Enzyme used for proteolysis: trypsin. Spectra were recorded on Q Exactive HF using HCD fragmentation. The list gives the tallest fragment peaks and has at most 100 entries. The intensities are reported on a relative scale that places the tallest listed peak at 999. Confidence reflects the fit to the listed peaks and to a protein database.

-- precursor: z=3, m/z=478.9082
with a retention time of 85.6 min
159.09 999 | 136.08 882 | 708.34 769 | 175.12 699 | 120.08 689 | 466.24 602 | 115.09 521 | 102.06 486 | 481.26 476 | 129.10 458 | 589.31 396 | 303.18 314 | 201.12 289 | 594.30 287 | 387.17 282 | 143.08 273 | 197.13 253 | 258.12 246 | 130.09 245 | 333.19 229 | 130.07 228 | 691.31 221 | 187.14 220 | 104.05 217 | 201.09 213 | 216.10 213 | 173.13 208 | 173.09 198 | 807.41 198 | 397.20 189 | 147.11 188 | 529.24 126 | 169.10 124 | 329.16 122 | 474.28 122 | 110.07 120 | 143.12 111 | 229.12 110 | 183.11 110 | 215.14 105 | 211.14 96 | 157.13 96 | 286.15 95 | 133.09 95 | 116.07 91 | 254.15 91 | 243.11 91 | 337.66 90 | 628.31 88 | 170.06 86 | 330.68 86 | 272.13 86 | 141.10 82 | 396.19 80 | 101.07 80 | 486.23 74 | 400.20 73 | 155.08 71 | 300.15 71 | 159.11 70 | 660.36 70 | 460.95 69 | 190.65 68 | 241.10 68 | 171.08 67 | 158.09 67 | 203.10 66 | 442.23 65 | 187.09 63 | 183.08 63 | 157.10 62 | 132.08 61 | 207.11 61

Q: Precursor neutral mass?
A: The expression (m/z − 1.00728) × 3 evaluates to 1433.703 Da.

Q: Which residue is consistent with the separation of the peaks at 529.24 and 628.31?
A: The gap is 99.07, which matches valine (V), residue mass 99.07.

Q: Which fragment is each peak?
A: 175.12 = y1 +R; 303.18 = y2 +Q; 466.24 = y3 +Y; 594.30 = y4 +Q; 708.34 = y5 +N; 807.41 = y6 +V; 143.08 = b2 +AA; 329.16 = b3 +W; 400.20 = b4 +A; 529.24 = b5 +E; 628.31 = b6 +V; 158.09 = y1-NH3; 286.15 = y2-NH3; 691.31 = y5-NH3; 115.09 = a2; 173.09 = AE-CO internal; 183.08 = AE-H2O internal; 201.09 = AE internal; 201.12 = EV-CO internal; 229.12 = EV internal; 243.11 = NQ internal; 258.12 = AW internal; 300.15 = AEV internal; 387.17 = WAE internal; 442.23 = EVVN internal; 486.23 = WAEV internal; 101.07 = immonium Q; 102.06 = immonium E; 136.08 = immonium Y; 159.09 = immonium W

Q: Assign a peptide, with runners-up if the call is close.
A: {"AAWAEVVNQYQR": "secure"}

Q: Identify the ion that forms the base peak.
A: m/z 159.09 is identified as immonium W, representing the immonium ion of tryptophan.

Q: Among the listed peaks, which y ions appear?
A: y1, y2, y3, y4, y5 and y6.

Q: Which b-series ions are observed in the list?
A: b2, b3, b4, b5 and b6.